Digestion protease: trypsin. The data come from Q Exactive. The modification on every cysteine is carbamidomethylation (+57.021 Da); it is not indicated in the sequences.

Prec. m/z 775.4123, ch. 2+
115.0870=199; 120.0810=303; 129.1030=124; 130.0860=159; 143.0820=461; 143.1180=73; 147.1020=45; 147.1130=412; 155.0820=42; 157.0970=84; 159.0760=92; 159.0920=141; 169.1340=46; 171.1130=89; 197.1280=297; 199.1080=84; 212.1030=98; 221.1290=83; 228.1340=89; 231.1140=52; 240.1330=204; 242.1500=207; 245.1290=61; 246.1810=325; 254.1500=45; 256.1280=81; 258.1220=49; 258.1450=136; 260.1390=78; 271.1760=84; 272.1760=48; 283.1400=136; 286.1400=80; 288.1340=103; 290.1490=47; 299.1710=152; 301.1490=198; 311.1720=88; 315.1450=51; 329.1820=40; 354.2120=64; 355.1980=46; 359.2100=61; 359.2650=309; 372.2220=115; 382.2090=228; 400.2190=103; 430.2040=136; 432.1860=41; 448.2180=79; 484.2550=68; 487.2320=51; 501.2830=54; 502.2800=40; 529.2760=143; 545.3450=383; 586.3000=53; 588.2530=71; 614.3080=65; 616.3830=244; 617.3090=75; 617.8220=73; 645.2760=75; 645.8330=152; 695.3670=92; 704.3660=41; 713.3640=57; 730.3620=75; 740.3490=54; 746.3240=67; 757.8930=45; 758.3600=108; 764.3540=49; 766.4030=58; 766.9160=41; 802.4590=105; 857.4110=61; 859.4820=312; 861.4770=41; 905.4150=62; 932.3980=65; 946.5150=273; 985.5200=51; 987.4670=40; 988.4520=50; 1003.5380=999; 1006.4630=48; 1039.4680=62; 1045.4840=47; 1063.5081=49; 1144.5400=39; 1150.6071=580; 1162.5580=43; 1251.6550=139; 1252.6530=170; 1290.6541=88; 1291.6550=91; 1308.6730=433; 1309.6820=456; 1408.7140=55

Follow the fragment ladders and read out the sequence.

The precursor appears at m/z 775.4123 with charge 2+; its neutral mass is 1548.810 Da.

y series, reading in from the C-terminus, initial value water plus a proton (19.018):
y1 147.1130: +128.0952 = K
y2 246.1810: +99.0680 = V
y3 359.2650: +113.0840 = L/I
y4 545.3450: +186.0800 = W
y5 616.3830: +71.0380 = A
y6 802.4590: +186.0760 = W
y7 859.4820: +57.0230 = G
y8 946.5150: +87.0330 = S
y9 1003.5380: +57.0230 = G
y10 1150.6071: +147.0691 = F
y11 1251.6550: +101.0479 = T
y12 1308.6730: +57.0180 = G
How far from the last y ion to MH+? 241.14 = a gap that fits L/I + Q (order open)

b ladder, read from the N-terminal end, beginning with a proton (1.007):
b2 143.0820: +142.0747 = a gap consistent with A + A
b3 242.1500: +99.0680 = V
b4 299.1710: +57.0210 = G
b5 400.2190: +101.0480 = T

Together the steps give [142.0747]VGTFGSGWAWLVK, with each open stretch written as its mass. Any L could be I.

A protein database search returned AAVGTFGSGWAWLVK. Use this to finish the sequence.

142.0747 = AA (calculated 142.074)
Peptide mass: 1548.809 Da (calculated).

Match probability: 99%
Peak identities: 147.1130 y1 +K, 246.1810 y2 +V, 359.2650 y3 +L, 545.3450 y4 +W, 616.3830 y5 +A, 802.4590 y6 +W, 859.4820 y7 +G, 946.5150 y8 +S, 1003.5380 y9 +G, 1150.6071 y10 +F, 1251.6550 y11 +T, 1308.6730 y12 +G, 143.0820 b2 +AA, 242.1500 b3 +V, 299.1710 b4 +G, 400.2190 b5 +T, 129.1030 y1-H2O, 130.0860 y1-NH3, 985.5200 y9-H2O, 617.8220 y11-NH3 2+, 1290.6541 y12-H2O, 1291.6550 y12-NH3, 645.8330 y12-H2O 2+, 695.3670 y13-H2O 2+, 382.2090 b5-H2O, 529.2760 b6-H2O, 586.3000 b7-H2O, 987.4670 b11-H2O, 115.0870 a2, 271.1760 a4, 372.2220 a5, 766.4030 prec-H2O 2+, 143.1180 int AV-CO, 157.0970 int VG, 159.0760 int GT, 171.1130 int AV, 228.1340 int AVG, 240.1330 int VGT-H2O, 258.1220 int WA, 258.1450 int VGT, 315.1450 int GWA, 329.1820 int AVGT, 120.0810 Imm-F, 159.0920 Imm-W, 1252.6530 y11 isotope, 1309.6820 y12 isotope